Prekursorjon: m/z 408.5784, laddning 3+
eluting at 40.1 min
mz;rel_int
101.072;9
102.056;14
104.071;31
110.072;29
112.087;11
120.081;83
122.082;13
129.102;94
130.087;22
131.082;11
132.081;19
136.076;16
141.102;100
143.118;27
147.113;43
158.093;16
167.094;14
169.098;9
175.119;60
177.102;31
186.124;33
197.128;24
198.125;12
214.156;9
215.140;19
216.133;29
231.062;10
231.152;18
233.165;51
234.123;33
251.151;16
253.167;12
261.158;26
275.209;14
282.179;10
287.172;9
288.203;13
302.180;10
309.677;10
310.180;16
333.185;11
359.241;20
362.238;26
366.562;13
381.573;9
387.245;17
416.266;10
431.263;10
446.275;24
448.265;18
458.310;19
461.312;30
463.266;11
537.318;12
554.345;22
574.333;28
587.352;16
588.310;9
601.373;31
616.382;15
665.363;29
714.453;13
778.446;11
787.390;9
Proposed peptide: [+57.0215]-KLFIGM[+15.9949]VSKK
ID confidence: high
Modified residues: carbamidomethylation on the N-terminus and oxidation on M6
Theoretical neutral mass: 1222.7108 Da
Precursor mass error: +2.1 ppm
Ions assigned: immonium F 120.081; y1-H2O 129.102; y1-NH3 130.087; b2-H2O++ 141.102; y1 147.113; b1 186.124; y2 275.209; b2-NH3 282.179; y6++ 333.185; y3 362.238; parent-CH4SO+++ 387.245; y8-CH4SO++ 431.263; b3 446.275; y4 461.312; y8++ 463.266; b5 616.382; y6 665.363; y7-CH4SO 714.453; y7 778.446

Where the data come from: The sample comes from Homo sapiens. Recorded for this sample: material: CD4+ T helper cells (TH0 culture); treatment: UV crosslinking; extract: oligo-dT RNA interactome capture eluate, RNase treated. Proteolytic enzyme: trypsin. Mass spectrometer Q Exactive HF, fragmentation HCD.